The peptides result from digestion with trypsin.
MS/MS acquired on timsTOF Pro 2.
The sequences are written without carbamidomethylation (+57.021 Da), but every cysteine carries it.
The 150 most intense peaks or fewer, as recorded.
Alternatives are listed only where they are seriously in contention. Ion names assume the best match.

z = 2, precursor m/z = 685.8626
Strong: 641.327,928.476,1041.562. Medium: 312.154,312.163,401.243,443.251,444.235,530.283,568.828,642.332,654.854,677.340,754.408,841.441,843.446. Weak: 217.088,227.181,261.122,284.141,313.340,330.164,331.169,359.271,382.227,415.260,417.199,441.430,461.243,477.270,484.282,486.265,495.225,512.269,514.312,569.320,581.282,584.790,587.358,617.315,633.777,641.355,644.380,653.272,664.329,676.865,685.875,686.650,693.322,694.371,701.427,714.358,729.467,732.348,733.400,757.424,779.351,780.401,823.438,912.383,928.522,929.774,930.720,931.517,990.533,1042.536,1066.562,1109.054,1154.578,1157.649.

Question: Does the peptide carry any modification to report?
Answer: Negative.

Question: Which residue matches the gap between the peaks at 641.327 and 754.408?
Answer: The match is leucine or isoleucine (L/I): gap 113.081, residue mass 113.084.

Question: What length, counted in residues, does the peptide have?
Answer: The peptide is 12 residues long.

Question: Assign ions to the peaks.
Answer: y5+ (641.327), y6+ +I (754.408), y7+ +S (841.441), y8+ +S (928.476), y9+ +L (1041.562), b3+ +DTL (330.164), b4+ +L (443.251), b5+ +S (530.283), b6+ +S (617.315), y7-H2O+ (823.438), y10-H2O++ (568.828), y10-NH3++ (569.320), b3-H2O+ (312.154), b5-H2O+ (512.269), parent-H2O++ (676.865), parent-NH3++ (677.340), int. PY (261.122), int. PYYA (495.225)

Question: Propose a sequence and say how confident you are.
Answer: DTLLSSIPYYAK
Certainty: 0.99